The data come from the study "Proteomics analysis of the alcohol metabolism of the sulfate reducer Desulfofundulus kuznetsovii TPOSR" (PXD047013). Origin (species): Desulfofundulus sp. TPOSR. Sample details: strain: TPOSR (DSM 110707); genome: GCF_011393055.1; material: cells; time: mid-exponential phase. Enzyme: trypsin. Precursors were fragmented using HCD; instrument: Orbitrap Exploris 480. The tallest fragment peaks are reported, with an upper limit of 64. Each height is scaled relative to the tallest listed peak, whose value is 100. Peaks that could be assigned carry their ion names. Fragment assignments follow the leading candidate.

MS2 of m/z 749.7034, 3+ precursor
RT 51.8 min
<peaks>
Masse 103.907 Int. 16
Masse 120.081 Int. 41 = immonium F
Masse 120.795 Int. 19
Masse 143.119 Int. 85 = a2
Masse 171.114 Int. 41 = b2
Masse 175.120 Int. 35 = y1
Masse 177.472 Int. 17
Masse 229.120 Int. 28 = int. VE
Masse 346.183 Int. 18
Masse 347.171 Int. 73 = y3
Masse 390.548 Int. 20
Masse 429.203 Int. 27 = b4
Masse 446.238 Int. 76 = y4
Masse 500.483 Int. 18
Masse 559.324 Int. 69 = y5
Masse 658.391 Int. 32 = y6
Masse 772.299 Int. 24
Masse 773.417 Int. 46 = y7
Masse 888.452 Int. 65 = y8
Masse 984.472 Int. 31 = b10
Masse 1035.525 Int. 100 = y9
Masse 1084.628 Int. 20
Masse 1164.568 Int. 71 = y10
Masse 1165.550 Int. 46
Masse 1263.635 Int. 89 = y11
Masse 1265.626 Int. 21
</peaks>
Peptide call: GIEEDGGNLVVEFDDVLVGDR (almost certain)
PTMs: none; Formula: C96H151N25O37; Calculated monoisotopic mass: 2246.0703 Da; Matched intensity: 80%; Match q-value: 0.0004; Source protein: Putative adenylylsulfate reductase-associated electron transfer protein QmoB (SAMN02745219_03060, A0A1M6L585); Measured neutral mass: 2246.088 Da; Peptide ends: one end was not made by the enzyme; Order not fixed by the main ion series: G1-I2, D5-V10, G19-D20